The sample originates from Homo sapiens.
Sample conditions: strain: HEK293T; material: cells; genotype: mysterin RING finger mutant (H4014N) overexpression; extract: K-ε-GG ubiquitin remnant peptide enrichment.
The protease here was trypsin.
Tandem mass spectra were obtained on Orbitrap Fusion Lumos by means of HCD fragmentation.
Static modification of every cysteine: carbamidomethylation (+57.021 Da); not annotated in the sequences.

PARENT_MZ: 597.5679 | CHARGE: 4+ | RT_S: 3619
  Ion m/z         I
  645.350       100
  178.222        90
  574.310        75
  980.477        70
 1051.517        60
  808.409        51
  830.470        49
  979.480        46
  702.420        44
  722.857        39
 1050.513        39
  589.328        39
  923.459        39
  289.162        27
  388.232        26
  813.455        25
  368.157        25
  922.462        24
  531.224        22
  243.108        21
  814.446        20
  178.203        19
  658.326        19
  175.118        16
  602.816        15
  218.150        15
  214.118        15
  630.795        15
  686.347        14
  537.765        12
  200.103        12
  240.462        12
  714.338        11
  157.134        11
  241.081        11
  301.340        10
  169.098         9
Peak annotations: 218.15 [y2], 589.33 [y4], 702.42 [y5], 830.47 [y6], 686.35 [b6], 814.45 [b7], 537.77 [b9^2+], 658.33 [b11^2+], 722.86 [b12^2+], 813.46 [y6-NH3], 714.34 [b12-NH3^2+], 157.13 [a2]
Ranked matches:
1) ALKDEEKMELQEIQLK[+114.0429]EAK [0.95]
Molecular formula: C102H175N27O36S; Precursor mass error: +0.5 ppm; Matched intensity: 26%; Taxon: Homo sapiens; Measured neutral mass: 2386.242 Da